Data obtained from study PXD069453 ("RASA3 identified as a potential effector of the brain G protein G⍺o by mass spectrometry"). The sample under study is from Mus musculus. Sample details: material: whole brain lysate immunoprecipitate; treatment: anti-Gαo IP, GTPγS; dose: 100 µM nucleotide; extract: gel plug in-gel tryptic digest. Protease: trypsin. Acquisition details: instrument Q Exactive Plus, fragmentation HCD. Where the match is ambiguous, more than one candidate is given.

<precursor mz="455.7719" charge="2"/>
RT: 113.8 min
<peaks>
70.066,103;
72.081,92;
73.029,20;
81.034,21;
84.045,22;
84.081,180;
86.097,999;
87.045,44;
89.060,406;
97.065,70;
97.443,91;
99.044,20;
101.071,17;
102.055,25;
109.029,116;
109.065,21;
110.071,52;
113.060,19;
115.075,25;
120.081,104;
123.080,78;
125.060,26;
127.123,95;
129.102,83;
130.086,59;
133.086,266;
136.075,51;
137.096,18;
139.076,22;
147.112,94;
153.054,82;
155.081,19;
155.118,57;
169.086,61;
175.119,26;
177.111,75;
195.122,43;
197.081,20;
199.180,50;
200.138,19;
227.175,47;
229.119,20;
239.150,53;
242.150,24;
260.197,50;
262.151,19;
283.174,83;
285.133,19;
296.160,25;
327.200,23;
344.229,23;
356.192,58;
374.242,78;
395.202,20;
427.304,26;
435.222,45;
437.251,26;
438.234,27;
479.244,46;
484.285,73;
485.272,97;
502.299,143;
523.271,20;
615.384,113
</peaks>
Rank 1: [-17.0265]-QALLQNLK
Conf.: confident, 99%
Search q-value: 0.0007
Matched peaks:
<peaks>
70.066,103 n/a;
72.081,92 n/a;
73.029,20 n/a;
81.034,21 n/a;
84.045,22 a1;
84.081,180 imm. K-NH3;
86.097,999 imm. L/I;
87.045,44 n/a;
89.060,406 n/a;
97.065,70 n/a;
97.443,91 n/a;
99.044,20 n/a;
101.071,17 imm. Q;
102.055,25 n/a;
109.029,116 n/a;
109.065,21 n/a;
110.071,52 n/a;
113.060,19 n/a;
115.075,25 n/a;
120.081,104 n/a;
123.080,78 n/a;
125.060,26 n/a;
127.123,95 n/a;
129.102,83 y1-H2O;
130.086,59 y1-NH3;
133.086,266 n/a;
136.075,51 n/a;
137.096,18 n/a;
139.076,22 n/a;
147.112,94 y1;
153.054,82 n/a;
155.081,19 a2;
155.118,57 n/a;
169.086,61 n/a;
175.119,26 n/a;
177.111,75 n/a;
195.122,43 n/a;
197.081,20 n/a;
199.180,50 n/a;
200.138,19 n/a;
227.175,47 n/a;
229.119,20 n/a;
239.150,53 n/a;
242.150,24 n/a;
260.197,50 y2;
262.151,19 n/a;
283.174,83 n/a;
285.133,19 n/a;
296.160,25 b3;
327.200,23 n/a;
344.229,23 n/a;
356.192,58 int(LQN);
374.242,78 y3;
395.202,20 n/a;
427.304,26 n/a;
435.222,45 n/a;
437.251,26 n/a;
438.234,27 n/a;
479.244,46 n/a;
484.285,73 y4-H2O;
485.272,97 y4-NH3;
502.299,143 y4;
523.271,20 n/a;
615.384,113 y5
</peaks>